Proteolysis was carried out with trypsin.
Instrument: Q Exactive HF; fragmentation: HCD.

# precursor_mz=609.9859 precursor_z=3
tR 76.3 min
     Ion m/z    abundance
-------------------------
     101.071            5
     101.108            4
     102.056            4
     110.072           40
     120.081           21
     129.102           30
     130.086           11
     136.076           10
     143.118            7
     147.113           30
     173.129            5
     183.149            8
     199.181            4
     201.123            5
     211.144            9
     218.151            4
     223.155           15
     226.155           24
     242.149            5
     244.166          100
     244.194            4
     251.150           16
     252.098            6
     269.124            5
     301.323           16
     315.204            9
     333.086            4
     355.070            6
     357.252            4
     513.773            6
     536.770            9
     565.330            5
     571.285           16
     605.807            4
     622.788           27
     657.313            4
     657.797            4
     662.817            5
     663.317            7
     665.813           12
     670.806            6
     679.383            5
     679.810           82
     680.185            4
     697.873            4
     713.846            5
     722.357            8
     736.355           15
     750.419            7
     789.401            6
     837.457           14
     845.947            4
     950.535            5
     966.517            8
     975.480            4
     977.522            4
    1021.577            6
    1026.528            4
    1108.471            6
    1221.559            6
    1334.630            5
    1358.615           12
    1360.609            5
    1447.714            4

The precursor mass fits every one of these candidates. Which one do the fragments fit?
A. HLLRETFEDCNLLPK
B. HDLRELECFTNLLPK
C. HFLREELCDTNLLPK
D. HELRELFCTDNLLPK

HLLRETFEDCNLLPK, option A.

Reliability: 99%
Annotated peaks: 101.11 is Imm-K; 102.06 is Imm-E; 110.07 is Imm-H; 120.08 is Imm-F; 129.10 is y1-H2O+; 130.09 is y1-NH3+; 147.11 is y1+; 183.15 is int(LP-CO); 211.14 is int(LP); 223.16 is a2+; 226.16 is y2-H2O+; 244.17 is y2+; 251.15 is b2+; 333.09 is int(DCN); 357.25 is y3+; 513.77 is b8++; 571.29 is b9++; 622.79 is b10++; 670.81 is b11-H2O++; 679.81 is b11++; 736.36 is b12++; 750.42 is b6+; 789.40 is y13++; 845.95 is y14++; 1026.53 is b8+; 1358.62 is b11+